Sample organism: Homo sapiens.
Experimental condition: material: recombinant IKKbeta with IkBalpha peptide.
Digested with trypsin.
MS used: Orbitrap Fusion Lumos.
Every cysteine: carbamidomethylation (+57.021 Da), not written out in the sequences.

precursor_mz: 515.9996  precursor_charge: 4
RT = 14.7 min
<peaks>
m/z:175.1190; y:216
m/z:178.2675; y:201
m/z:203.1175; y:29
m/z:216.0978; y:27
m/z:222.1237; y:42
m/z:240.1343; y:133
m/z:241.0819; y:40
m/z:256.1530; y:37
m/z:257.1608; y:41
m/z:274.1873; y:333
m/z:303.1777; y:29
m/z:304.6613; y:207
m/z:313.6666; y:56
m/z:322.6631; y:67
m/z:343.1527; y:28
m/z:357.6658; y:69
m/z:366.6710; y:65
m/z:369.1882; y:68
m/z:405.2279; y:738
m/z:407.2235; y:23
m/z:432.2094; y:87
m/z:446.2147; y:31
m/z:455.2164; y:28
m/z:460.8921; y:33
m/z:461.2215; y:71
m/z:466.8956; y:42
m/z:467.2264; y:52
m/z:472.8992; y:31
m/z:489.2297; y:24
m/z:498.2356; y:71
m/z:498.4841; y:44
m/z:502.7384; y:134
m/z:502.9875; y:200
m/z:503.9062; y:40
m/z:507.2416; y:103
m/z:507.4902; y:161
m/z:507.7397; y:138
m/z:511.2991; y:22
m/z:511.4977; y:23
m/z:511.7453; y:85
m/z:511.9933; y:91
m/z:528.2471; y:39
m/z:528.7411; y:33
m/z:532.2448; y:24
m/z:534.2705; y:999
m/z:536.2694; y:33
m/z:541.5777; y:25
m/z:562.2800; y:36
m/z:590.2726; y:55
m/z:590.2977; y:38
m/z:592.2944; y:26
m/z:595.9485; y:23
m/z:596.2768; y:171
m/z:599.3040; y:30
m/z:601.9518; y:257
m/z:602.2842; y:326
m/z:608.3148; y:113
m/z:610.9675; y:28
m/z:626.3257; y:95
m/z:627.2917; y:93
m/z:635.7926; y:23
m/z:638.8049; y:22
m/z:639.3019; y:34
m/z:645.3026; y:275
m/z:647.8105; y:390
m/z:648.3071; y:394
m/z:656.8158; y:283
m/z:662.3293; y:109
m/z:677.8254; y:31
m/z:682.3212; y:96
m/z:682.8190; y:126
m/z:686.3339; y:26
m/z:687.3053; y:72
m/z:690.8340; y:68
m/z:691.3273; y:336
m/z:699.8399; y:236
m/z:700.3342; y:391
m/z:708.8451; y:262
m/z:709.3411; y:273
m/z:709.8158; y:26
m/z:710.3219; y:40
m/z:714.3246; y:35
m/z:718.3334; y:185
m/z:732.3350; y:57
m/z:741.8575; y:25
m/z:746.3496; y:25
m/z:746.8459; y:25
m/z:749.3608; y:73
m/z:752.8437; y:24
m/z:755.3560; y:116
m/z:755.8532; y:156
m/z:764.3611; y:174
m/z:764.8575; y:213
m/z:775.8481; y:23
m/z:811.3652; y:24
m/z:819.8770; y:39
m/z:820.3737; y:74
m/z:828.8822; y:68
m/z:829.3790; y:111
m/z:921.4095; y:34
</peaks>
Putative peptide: EKPRDQRTEGDSQEMVR
Confidence: 0.99
Calculated monoisotopic mass: 2059.9705 Da; Matched intensity: 68%; Protein's organism: Homo sapiens; Order not shown by the fragments: E1-K2, P3-R4, Q6-E9
Ions assigned: y1 at 175.1190 | y3²⁺ at 203.1175 | int(SQ) at 216.0978 | b2-H2O at 240.1343 | b4²⁺ at 256.1530 | y2-NH3 at 257.1608 | y2 at 274.1873 | b5-H2O²⁺ at 304.6613 | b5²⁺ at 313.6666 | y5-H2O²⁺ at 322.6631 | y6-NH3²⁺ at 366.6710 | int(PRD) at 369.1882 | y3 at 405.2279 | b12³⁺ at 467.2264 | b4 at 511.2991 | parent-H2O⁴⁺ at 511.4977 | parent-NH3⁴⁺ at 511.7453 | parent-NH3⁴⁺ isotope at 511.9933 | y4 at 534.2705 | b9-NH3²⁺ at 562.2800 | b10-H2O²⁺ at 590.2977 | b10²⁺ at 599.3040 | y15³⁺ at 601.9518 | y15³⁺ isotope at 602.2842 | b5-H2O at 608.3148 | b5 at 626.3257 | y5-NH3 at 645.3026 | b11-H2O²⁺ at 647.8105 | b11-NH3²⁺ at 648.3071 | b11²⁺ at 656.8158 | y5 at 662.3293 | b12-H2O²⁺ at 691.3273 | b12²⁺ at 700.3342 | y12-NH3²⁺ at 709.8158 | y12-NH3²⁺ isotope at 710.3219 | y12²⁺ at 718.3334 | y6-NH3 at 732.3350 | y6 at 749.3608 | b13-H2O²⁺ at 755.3560 | b13-NH3²⁺ at 755.8532 | b13²⁺ at 764.3611 | b13²⁺ isotope at 764.8575 | y13²⁺ at 775.8481 | b14-H2O²⁺ at 819.8770 | b14-NH3²⁺ at 820.3737 | b14²⁺ at 828.8822 | b14²⁺ isotope at 829.3790 | y8 at 921.4095